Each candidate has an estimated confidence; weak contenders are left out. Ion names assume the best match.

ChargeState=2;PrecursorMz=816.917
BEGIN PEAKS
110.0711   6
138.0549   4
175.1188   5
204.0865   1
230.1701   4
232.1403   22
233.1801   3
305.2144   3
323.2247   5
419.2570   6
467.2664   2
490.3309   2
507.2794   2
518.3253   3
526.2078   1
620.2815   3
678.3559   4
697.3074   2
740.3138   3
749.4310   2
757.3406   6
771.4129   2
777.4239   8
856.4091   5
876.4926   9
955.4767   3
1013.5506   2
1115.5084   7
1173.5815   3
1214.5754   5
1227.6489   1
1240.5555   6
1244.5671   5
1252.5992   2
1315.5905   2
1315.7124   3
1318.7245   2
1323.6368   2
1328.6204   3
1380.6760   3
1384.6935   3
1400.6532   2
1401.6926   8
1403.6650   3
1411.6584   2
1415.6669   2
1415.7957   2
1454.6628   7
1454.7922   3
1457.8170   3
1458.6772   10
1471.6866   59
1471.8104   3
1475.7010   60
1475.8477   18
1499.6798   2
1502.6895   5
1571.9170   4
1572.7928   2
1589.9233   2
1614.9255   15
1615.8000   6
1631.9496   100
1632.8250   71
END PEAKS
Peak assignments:
imm. H: 110.0711
y1: 175.1188
y2: 232.1403
intact tag: 305.2144
b1: 419.2570
a2: 490.3309
b6 2+: 507.2794
b2: 518.3253
HC[Carbamidomethyl]LD internal: 526.2078
y5: 620.2815
b3: 678.3559
y6-NH3: 740.3138
a4: 749.4310
y6: 757.3406
b4: 777.4239
y7: 856.4091
b5: 876.4926
y8: 955.4767
b6: 1013.5506
y9: 1115.5084
b7: 1173.5815
y10: 1214.5754
b9: 1401.6926
p: 1632.8250
Sequences that fit: {"[TMTpro]-NVC[Carbamidomethyl]VVHC[Carbamidomethyl]LDGR": "near certain, 99%"}
Modified residues: a TMTpro tag on the N-terminus, carbamidomethylation on C3 and carbamidomethylation on C7
Chemical formula: C61[13C]7H114N20[15N]2O20S2
Theoretical neutral mass: 1631.8197 Da
Explained intensity: 34%
Bond coverage: 9 of 10
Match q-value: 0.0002
Source protein: Auxilin (Dnajc6, A0A8I6AMT9)
Position in protein: 213-223
Organism: Rattus norvegicus
Measured neutral mass: 1631.819 Da
Residues the ladder does not order: L8-D9

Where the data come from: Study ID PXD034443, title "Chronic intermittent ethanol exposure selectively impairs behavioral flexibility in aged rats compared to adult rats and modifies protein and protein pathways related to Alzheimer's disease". Species sampled: Rattus norvegicus. The sample: material: hippocampus; time: aged (70 weeks old at start); tmt mix: ethanol gavage and water gavage rats; fraction: 24. The proteins underwent trypsin digestion. The instrument used was Q Exactive HF.